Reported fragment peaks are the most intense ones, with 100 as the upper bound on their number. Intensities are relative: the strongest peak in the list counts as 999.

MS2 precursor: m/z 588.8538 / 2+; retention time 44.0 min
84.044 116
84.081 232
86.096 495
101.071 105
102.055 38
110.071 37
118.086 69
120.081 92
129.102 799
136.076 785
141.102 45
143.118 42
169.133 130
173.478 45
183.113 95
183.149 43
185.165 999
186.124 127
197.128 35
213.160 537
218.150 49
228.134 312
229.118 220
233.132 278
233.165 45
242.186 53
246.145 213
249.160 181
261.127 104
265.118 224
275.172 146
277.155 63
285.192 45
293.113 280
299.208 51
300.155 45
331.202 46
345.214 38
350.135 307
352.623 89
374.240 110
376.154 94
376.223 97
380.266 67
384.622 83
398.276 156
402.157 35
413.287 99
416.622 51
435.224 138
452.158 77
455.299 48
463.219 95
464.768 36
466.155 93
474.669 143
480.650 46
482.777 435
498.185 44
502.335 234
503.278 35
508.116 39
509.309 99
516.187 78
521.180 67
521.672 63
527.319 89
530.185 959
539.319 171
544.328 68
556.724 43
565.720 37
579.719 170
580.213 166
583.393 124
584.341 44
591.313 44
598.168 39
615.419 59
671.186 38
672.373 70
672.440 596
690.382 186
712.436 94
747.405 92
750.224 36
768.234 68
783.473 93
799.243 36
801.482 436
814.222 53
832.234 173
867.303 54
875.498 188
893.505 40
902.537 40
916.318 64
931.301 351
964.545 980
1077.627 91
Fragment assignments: immonium E-18 at 84.044, immonium K-17 at 84.081, immonium L/I at 86.096, immonium E at 102.055, immonium Y at 136.076, a2 at 185.165, GK internal at 186.124, b2 at 213.160, y2 at 218.150, IK internal at 242.186, LY-28 internal at 249.160, YE-28 internal at 265.118, y3 at 275.172, LY internal at 277.155, KVG internal at 285.192, YE internal at 293.113, GIK internal at 299.208, EGI internal at 300.155, YEG internal at 350.135, y4 at 374.240, b3 at 376.223, GIKV internal at 398.276, KVGK internal at 413.287, LYEG internal at 463.219, y9^2+ at 482.777, y5 at 502.335, y10^2+ at 539.319, b10^2+ at 544.328, y6 at 615.419, y7 at 672.440, y8-18 at 783.473, y8 at 801.482, b8 at 902.537, y9 at 964.545, y10 at 1077.627
First choice: VLYEGIKVGKA - 0.99
Modifications: none | Theoretical neutral mass: 1175.6914 Da | Error: +1.4 ppm | Share of listed intensity explained: 53% | Bond coverage: 10 of 10 | Species: Homo sapiens | Precursor neutral mass: 1175.693 Da

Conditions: Taxonomy: Homo sapiens. HLA-I complexes from SK-N-MC/HLA-A*02:01 cells were immunoprecipitated (bb7.2 then w6/32) and acid-eluted. Peptides were fractionated on monolithic C18 RP-HPLC into pools, then analysed label-free on an Orbitrap Fusion. The sample: run type: fraction series; strain: SK-N-MC expressing HLA-A*02:01; material: cells; health: Ewing sarcoma; treatment: interferon gamma; dose: 100 IU/mL; time: 24 h; extract: HLA class I peptides (bb7.2 immunoprecipitation); fraction: 7. No digest: the peptides were measured without adding a protease. Spectra were acquired by HCD fragmentation; the instrument was Orbitrap Fusion.